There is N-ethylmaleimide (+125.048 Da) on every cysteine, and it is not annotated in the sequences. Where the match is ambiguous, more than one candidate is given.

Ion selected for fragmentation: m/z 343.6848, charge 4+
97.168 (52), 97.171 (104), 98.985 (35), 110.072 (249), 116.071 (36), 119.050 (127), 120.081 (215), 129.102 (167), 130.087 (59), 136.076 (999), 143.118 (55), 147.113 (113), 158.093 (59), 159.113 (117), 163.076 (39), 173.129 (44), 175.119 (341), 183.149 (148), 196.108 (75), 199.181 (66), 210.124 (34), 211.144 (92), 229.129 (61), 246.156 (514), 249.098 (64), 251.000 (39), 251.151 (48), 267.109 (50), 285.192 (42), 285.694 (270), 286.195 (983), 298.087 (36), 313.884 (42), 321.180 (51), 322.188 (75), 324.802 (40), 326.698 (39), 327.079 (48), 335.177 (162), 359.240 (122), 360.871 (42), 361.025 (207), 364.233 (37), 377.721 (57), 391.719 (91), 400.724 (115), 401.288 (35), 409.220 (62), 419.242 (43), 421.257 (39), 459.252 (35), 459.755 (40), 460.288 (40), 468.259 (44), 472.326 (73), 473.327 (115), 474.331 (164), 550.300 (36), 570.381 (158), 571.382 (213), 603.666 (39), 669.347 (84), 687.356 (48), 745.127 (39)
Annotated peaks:
- imm(H), 110.072
- imm(Y), 136.076
- y1-NH3+, 158.093
- y1+, 175.119
- y2-NH3+, 229.129
- y2+, 246.156
- b2-H2O+, 249.098
- b2+, 267.109
- b6-H2O++, 335.177
- int. LHL, 364.233
- b7-H2O++, 391.719
- b7++, 400.724
- y3+, 409.220
- int. HAVL, 421.257
- y7++, 468.259
- b5+, 550.300
- b6-H2O+, 669.347
- b6+, 687.356
Proposed peptide: EHAVLHLYYAR
Confidence: 99%
Modified residues: none | Chemical formula: C64H94N18O16 | Precursor error: +0.4 ppm | Intensity explained: 39% | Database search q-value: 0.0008 | Protein's organism: Drosophila melanogaster

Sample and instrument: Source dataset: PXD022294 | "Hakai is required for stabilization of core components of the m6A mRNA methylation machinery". Taxon: Drosophila melanogaster. Experimental condition: strain: S2R+; material: cells; genotype: control knockdown (lacZ dsRNA). Peptides were generated by digestion with trypsin. Precursors were fragmented using HCD; instrument: Q Exactive Plus.